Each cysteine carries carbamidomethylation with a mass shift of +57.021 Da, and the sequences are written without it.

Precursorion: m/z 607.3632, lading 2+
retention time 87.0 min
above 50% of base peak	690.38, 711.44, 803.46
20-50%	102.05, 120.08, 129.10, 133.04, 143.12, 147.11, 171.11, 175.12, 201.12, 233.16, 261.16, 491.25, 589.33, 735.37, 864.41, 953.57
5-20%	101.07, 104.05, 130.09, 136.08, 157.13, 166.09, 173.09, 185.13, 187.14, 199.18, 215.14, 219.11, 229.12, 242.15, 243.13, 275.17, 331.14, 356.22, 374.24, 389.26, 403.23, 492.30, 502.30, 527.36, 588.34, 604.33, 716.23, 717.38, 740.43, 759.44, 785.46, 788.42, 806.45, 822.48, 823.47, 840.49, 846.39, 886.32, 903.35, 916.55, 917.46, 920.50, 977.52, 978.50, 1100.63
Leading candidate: IFLEPSPLGLK
Confidence: 99%
Share of listed intensity explained: 32%
Backbone bonds with an ion: 6 of 10
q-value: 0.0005
Peaks accounted for: imm. E 102.05; imm. F 120.08; y1-H2O 129.10; y1-NH3 130.09; y1 147.11; a2 233.16; b2 261.16; y7²⁺ 356.22; b3 374.24; y5 527.36; y7 711.44; y8-H2O 822.48; y8 840.49; y9 953.57; y10 1100.63
Probable co-eluting peptide: GICGTDANNLLTSVVER (3+, m/z 606.97): b2 171.11; y1 175.12; b3 331.14; y3 403.23; y4 502.30; y5 589.33; y6 690.38; y7 803.46; y8 916.55

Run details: The protease used was trypsin. Mass spectrometer: Orbitrap Exploris 480. Fragmentation method: HCD.